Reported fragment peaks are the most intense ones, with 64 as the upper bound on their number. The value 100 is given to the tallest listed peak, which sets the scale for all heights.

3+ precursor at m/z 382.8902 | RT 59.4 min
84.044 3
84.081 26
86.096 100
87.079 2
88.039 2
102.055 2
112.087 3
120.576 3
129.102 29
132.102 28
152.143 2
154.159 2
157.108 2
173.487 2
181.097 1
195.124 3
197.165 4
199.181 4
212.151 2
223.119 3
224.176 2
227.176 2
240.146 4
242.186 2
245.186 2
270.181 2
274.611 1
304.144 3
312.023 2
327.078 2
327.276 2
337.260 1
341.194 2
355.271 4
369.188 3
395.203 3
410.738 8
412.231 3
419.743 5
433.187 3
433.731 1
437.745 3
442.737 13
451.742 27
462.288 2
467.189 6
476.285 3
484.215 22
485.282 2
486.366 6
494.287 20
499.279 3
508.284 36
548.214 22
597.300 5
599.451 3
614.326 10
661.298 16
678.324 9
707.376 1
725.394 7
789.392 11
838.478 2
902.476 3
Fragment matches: 132.102 (y1 +I) | 245.186 (y2 +L) | 486.366 (y4 +KI) | 599.451 (y5 +I) | 304.144 (b2 +RM[+15.9949]) | 433.187 (b3 +E) | 548.214 (b4 +D) | 274.611 (b4^2) | 661.298 (b5 +I) | 789.392 (b6 +K) | 395.203 (b6^2) | 902.476 (b7 +I) | 451.742 (b7^2) | 508.284 (b8^2 +L) | 227.176 (y2-H2O) | 240.146 (b2-CH4SO) | 369.188 (b3-CH4SO) | 484.215 (b4-CH4SO) | 597.300 (b5-CH4SO) | 725.394 (b6-CH4SO) | 838.478 (b7-CH4SO) | 442.737 (b7-H2O^2) | 499.279 (b8-H2O^2) | 242.186 (int IK) | 355.271 (int IKI) | 84.044 (immonium E-H2O) | 84.081 (immonium K-NH3) | 86.096 (immonium L/I) | 88.039 (immonium D) | 102.055 (immonium E) | 112.087 (immonium R-NH3)
Sequence: RM[+15.9949]EDIKILI
Confidence: confident
Error: +0.8 ppm; Cleavages seen: 7 of 8; Source protein: Hypoxia-inducible factor 1-alpha (HIF1A, Q16665); Location: 631-639; Taxon: Homo sapiens; Measured neutral mass: 1145.649 Da

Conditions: The sample was obtained from Homo sapiens. Experimental condition: run type: fraction series; strain: SK-N-MC expressing HLA-A*02:01; material: cells; health: Ewing sarcoma; treatment: interferon gamma; dose: 100 IU/mL; time: 24 h; extract: HLA class I peptides (bb7.2 immunoprecipitation); fraction: 8. The peptides under study were measured in the absence of a protease digestion step. Spectra were recorded on Orbitrap Fusion using HCD fragmentation.